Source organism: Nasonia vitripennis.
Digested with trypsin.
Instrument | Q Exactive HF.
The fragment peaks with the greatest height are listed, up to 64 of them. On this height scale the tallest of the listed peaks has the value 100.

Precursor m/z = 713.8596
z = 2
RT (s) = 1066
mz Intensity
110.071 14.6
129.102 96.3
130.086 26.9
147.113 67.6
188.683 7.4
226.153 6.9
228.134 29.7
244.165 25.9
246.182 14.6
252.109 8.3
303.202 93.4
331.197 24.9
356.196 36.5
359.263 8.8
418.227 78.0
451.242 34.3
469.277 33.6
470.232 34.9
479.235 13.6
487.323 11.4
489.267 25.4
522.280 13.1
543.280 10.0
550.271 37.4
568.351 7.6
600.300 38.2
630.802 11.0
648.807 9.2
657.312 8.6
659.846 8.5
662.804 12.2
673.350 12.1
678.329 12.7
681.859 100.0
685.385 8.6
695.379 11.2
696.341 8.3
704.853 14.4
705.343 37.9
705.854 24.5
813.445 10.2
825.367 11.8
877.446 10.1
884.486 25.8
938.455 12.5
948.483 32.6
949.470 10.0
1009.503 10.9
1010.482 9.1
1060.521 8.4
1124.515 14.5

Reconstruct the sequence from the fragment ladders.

With m/z 713.8596 and charge 2+, the precursor has a neutral mass of 1425.705 Da.

The y series goes from the C-terminus, and its starting value is water plus a proton (19.018):
y1 147.113: +128.095 = K
y2 246.182: +99.069 = V
y3 303.202: +57.020 = G
y4 418.227: +115.025 = a gap consistent with D
y5 489.267: +71.040 = A
y ion 877.446: +388.179 = an unread stretch
y ion 948.483: +71.037 = A
From the final y ion to the whole peptide (MH+): 478.23 = an unread stretch

b-ion series, N-terminus onward, starting at 1.007 (a proton):
b2 228.134: +227.127 = a mass that would fit A + R, or L/I + N, or Q + V
b4 479.235: +251.101 = a mass that would fit H + N
b5 550.271: +71.036 = A
b6 678.329: +128.058 = Q
b7 825.367: +147.038 = M(+15.99)
b8 938.455: +113.088 = L/I
b9 1009.503: +71.048 = A
b10 1124.515: +115.012 = a gap consistent with D
Beyond the last b ion, up to the whole peptide (MH+, less water): 284.19 = a mass that would fit K + R

These singly charged ions give only part of the sequence: [227.127 Da][251.101 Da]AQM(+15.99)LA[115.012 Da]GVK. L = Leu or Ile.

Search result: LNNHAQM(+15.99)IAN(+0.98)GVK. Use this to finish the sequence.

227.127 = LN (calculated 227.127)
251.101 = NH (calculated 251.102)
115.012 = N(+0.98) (calculated 115.027)
Calculated mass 1425.703 Da; observed 1425.705 Da.

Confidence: confident, 99%
What each peak is: 147.113: y1, 246.182: y2, 303.202: y3, 418.227: y4, 489.267: y5, 877.446: y8, 948.483: y9, 543.280: y10^2, 600.300: y11^2, 657.312: y12^2, 228.134: b2, 479.235: b4, 550.271: b5, 678.329: b6, 825.367: b7, 938.455: b8, 1009.503: b9, 1124.515: b10, 129.102: y1-H2O, 130.086: y1-NH3, 685.385: y7-CH4SO, 813.445: y8-CH4SO, 884.486: y9-CH4SO, 648.807: y12-NH3^2, 1060.521: b10-CH4SO, 451.242: a4, 522.280: a5, 681.859: precursor-CH4SO^2, 704.853: precursor-H2O^2, 705.343: precursor-NH3^2, 252.109: internal NH, 110.071: imm. H